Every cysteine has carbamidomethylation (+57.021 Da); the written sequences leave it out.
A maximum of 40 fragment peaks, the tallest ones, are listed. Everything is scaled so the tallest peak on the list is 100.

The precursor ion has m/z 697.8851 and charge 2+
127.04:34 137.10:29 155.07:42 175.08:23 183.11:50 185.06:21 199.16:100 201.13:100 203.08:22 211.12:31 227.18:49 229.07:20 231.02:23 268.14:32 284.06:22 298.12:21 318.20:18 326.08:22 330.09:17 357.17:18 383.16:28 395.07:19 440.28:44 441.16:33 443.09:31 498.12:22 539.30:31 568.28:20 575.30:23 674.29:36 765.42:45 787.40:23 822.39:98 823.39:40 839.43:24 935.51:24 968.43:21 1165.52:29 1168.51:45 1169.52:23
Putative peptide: LIAEEGVDSLNVK(+8.01)
How sure: 0.99
PTMs: a heavy SILAC label on K13
Precursor error: +0.9 ppm
Explained intensity: 28%
Cleavages seen: 6 of 12
Source protein: Mitochondrial proton/calcium exchanger protein (LETM1, O95202)
Taxon: Homo sapiens
Stretches of unproven order: G6-D8, S9-V12
Peak labels: 199.16 -> a2; 227.18 -> b2; 1168.51 -> y11; 155.07 -> y1; 137.10 -> y1-H2O; 839.43 -> y8; 1169.52 -> y11 13C; 298.12 -> b3; 968.43 -> y9; 568.28 -> y5

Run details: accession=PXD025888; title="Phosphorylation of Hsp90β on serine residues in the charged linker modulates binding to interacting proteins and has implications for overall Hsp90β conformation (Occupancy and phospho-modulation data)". Sample: Homo sapiens. Measured on Orbitrap Fusion. Low-resolution MS/MS; allow 0.5 m/z on fragment masses.